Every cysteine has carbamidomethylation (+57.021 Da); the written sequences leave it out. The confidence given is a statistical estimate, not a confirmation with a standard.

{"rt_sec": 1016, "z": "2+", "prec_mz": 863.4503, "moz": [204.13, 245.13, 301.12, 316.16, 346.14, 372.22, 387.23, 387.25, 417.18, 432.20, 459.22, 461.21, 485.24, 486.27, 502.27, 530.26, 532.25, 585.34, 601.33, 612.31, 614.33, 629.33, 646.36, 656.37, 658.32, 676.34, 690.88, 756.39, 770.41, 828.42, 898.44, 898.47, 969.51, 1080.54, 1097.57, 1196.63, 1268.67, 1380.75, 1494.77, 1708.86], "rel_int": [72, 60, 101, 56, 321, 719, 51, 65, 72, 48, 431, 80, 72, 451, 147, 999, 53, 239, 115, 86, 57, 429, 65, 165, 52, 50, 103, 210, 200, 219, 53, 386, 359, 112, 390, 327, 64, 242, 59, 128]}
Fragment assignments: 204.13 [y2 +GK] | 372.22 [y4 +PA] | 486.27 [y5 +N] | 585.34 [y6 +V] | 656.37 [y7 +A] | 770.41 [y8 +N] | 898.47 [y9 +Q] | 969.51 [y10 +A] | 1097.57 [y11 +Q] | 1196.63 [y12 +V] | 1380.75 [y14 +LA] | 690.88 [y14^2] | 756.39 [y15^2 +M] | 346.14 [b3 +DVM] | 459.22 [b4 +L] | 530.26 [b5 +A] | 629.33 [b6 +V] | 828.42 [b8 +QA] | 1080.54 [y11-NH3] | 1494.77 [y15-NH3] | 502.27 [a5] | 601.33 [a6] | 245.13 [int(ML)]
Match: DVMLAVQAQNAVNPAGK (confidence 0.99)
Elemental formula: C73H124N22O24S; Precursor mass error: -1.1 ppm; Intensity explained: 85%; Backbone bonds with an ion: 13 of 16; Protein match: Transporter, hydrophobe/amphiphile efflux-1 (HAE1) family (Amuc_0220, B2UMB4); Location: 203-219; Neutral mass: 1724.886 Da

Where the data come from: Taxon: Akkermansia muciniphila ATCC BAA-835. Sample details: strain: ATCC BAA-835; treatment: monoculture; medium: BHI base medium; material: cell pellet; time: 24 h. The proteins had been digested by trypsin. Source instrument: timsTOF Pro.